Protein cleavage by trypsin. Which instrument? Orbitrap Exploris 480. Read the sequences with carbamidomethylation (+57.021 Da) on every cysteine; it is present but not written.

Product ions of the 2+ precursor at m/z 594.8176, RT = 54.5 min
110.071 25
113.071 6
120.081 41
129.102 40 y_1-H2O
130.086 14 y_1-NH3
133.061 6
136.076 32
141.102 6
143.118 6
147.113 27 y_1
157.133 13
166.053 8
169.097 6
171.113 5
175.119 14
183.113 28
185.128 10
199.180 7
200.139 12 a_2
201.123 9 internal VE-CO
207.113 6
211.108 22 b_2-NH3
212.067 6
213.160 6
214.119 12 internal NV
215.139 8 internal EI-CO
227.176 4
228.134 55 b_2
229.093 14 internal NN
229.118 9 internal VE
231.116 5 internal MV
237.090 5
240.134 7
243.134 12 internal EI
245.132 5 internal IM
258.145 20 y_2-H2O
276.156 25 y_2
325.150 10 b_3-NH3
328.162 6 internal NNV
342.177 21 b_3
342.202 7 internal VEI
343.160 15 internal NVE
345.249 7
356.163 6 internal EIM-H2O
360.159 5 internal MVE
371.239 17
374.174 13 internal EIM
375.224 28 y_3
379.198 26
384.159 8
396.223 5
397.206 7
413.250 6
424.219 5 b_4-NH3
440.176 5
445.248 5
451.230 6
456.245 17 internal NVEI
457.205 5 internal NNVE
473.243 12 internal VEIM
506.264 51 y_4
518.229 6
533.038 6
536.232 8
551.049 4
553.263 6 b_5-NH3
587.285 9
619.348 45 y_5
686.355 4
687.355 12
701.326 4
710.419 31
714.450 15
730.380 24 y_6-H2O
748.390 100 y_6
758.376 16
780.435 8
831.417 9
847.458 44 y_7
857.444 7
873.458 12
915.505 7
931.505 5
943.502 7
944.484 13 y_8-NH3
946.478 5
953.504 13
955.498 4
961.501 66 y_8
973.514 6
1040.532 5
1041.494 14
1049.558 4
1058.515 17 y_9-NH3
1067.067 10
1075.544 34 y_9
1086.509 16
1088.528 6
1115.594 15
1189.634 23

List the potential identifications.
1. LNNVEIMVEK: 0.99

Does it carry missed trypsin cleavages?
Zero missed sites.

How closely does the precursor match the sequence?
Calculation gives m/z 594.8183, hence an error of -1.1 ppm.